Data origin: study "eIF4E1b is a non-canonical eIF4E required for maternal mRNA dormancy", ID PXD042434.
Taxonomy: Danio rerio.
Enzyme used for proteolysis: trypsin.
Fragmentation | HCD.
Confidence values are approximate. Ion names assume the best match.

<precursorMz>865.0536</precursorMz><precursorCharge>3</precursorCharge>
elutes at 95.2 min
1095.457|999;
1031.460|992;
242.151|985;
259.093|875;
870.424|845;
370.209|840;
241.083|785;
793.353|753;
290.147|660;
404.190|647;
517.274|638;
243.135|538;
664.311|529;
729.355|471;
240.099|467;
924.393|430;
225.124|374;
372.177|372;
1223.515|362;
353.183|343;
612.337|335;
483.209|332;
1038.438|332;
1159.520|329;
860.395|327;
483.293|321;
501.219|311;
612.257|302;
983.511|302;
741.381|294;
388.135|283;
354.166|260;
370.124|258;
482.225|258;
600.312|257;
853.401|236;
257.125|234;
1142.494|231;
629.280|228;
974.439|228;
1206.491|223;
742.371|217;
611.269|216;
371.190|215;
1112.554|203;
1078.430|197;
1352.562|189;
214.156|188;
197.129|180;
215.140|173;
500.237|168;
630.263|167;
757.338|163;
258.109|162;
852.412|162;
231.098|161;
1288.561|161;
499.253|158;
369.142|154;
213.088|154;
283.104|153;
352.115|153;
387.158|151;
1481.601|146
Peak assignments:
a2	214.156
LE-CO internal	215.140
b2-NH3	225.124
EE-CO internal	231.098
EQ-H2O internal	240.099
EE-H2O internal	241.083
b2	242.151
LE internal	243.135
QQ internal	257.125
EQ internal	258.109
EE internal	259.093
y2	290.147
b3-NH3	353.183
LEE-H2O internal	354.166
EEE-H2O internal	370.124
b3	370.209
LEE internal	372.177
EEE internal	388.135
y3	404.190
b4	483.293
QQLE internal	499.253
QLEE internal	500.237
LEEE internal	501.219
y4	517.274
y5-CH4SO	600.312
y10++	612.257
b5	612.337
y5	664.311
y6-CH4SO	729.355
b6	741.381
y6	793.353
b7-H2O	852.412
b7-NH3	853.401
y7-CH4SO	860.395
b7	870.424
y7	924.393
y8-CH4SO	974.439
b8	983.511
y9-CH4SO	1031.460
y8	1038.438
y9-NH3	1078.430
y9	1095.457
b9	1112.554
y10-CH4SO	1159.520
y10-NH3	1206.491
y10	1223.515
y11-CH4SO	1288.561
y11	1352.562
y12	1481.601
Peptide call: IQQLEEELEEEQGNMEM(ox)LNDR
P(correct): 0.99
Modified residues: oxidation on M17
Chemical formula: C104H169N29O44S2
Precursor error: +2.7 ppm
Bond coverage: 18 of 20
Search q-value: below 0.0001
Protein: Myosin-11a isoform X1 (myh11a, A0A8M9QFE6)
Location: 1745-1765
Taxon: Danio rerio
Neutral mass: 2592.139 Da
Stretches of unproven order: I1-Q2, D20-R21